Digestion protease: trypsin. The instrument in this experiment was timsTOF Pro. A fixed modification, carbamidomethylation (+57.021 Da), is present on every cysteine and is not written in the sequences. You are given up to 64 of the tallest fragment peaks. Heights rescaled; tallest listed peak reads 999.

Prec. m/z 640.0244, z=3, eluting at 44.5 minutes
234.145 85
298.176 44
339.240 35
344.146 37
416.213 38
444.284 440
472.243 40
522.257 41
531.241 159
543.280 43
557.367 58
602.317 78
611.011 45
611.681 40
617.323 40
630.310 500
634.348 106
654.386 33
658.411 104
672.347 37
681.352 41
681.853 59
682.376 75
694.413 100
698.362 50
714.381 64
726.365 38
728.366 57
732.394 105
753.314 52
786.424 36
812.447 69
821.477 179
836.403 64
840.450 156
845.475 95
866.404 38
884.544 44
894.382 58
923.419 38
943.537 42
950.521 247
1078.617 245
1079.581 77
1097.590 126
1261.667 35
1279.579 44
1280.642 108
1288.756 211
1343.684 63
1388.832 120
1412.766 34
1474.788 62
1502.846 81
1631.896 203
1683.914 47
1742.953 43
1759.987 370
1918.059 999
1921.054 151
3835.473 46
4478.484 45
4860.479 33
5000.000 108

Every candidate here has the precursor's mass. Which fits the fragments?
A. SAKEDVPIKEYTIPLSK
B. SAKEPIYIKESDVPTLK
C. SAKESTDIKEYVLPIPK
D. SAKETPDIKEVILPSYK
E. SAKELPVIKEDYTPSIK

Answer: A

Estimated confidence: 0.99
Peak identities: 234.145 [y2]; 298.176 [internal PLS]; 339.240 [internal PIK]; 344.146 [internal EDV]; 416.213 [b4]; 444.284 [y4]; 472.243 [internal KEDV]; 522.257 [internal KEYT]; 531.241 [b5]; 557.367 [y5]; 602.317 [a6]; 611.011 [y16^3]; 630.310 [b6]; 634.348 [precursor-NH3^3]; 658.411 [y6]; 672.347 [b12-H2O^2]; 681.352 [b12^2]; 681.853 [b12^2 iso1]; 694.413 [y12^2]; 732.394 [internal PIKEYT]; 786.424 [b14^2]; 812.447 [a8]; 821.477 [y7]; 840.450 [b8]; 950.521 [y8]; 1078.617 [y9]; 1079.581 [b10-H2O]; 1097.590 [b10]; 1288.756 [y11]; 1343.684 [b12-H2O]; 1474.788 [b13]; 1502.846 [y13]; 1631.896 [y14]; 1742.953 [y15-NH3]; 1759.987 [y15]; 1918.059 [precursor]